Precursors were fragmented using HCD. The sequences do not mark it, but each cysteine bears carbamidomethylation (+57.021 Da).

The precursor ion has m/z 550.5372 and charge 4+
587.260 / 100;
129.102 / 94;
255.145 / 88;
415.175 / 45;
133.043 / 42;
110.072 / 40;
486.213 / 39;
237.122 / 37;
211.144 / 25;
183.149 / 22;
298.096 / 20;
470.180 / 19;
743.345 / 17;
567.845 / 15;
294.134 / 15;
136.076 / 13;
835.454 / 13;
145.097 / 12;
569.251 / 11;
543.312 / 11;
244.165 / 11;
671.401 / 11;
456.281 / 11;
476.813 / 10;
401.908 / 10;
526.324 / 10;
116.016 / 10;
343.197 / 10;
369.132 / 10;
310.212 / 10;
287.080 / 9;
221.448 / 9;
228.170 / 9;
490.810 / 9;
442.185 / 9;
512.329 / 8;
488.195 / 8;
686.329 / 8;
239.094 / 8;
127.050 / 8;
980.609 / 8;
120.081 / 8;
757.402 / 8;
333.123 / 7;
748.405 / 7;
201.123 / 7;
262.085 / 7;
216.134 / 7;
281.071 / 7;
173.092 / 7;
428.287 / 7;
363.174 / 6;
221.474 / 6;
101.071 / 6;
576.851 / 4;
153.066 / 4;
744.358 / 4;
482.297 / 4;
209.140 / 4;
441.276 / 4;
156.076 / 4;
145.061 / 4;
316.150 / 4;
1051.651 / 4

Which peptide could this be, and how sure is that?
KVDLSKPLVATCGSGVTACHV (confidence 0.99)

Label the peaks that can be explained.
255.145 [y(2)], 415.175 [y(3)], 486.213 [y(4)], 587.260 [y(5)], 294.134 [y(5)²⁺], 686.329 [y(6)], 743.345 [y(7)], 228.170 [b(2)], 343.197 [b(3)], 456.281 [b(4)], 543.312 [b(5)], 671.401 [b(6)], 441.276 [b(8)²⁺], 980.609 [b(9)], 490.810 [b(9)²⁺], 1051.651 [b(10)], 526.324 [b(10)²⁺], 576.851 [b(11)²⁺], 757.402 [b(15)²⁺], 569.251 [y(5)-H2O], 363.174 [y(7)-H2O²⁺], 211.144 [b(2)-NH3], 482.297 [b(9)-NH3²⁺], 567.845 [b(11)-H2O²⁺], 748.405 [b(15)-H2O²⁺], 428.287 [a(4)], 127.050 [int(GS-H2O)], 145.061 [int(GS)], 145.097 [int(AT-CO)], 173.092 [int(AT)], 201.123 [int(LS)], 216.134 [int(SK)], 262.085 [int(TC)], 298.096 [int(CH)], 310.212 [int(PLV)], 316.150 [int(DLS)], 333.123 [int(ATC)], 369.132 [int(ACH)], 470.180 [int(TACH)], 110.072 [immonium H], 133.043 [immonium C(cam)]

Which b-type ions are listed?
b2, b3, b4, b5, b6, b8, b9, b10, b11 and b15.

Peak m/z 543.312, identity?
The peak at m/z 543.312 belongs to b(5), i.e. the first 5 residues (KVDLS), charge 1+.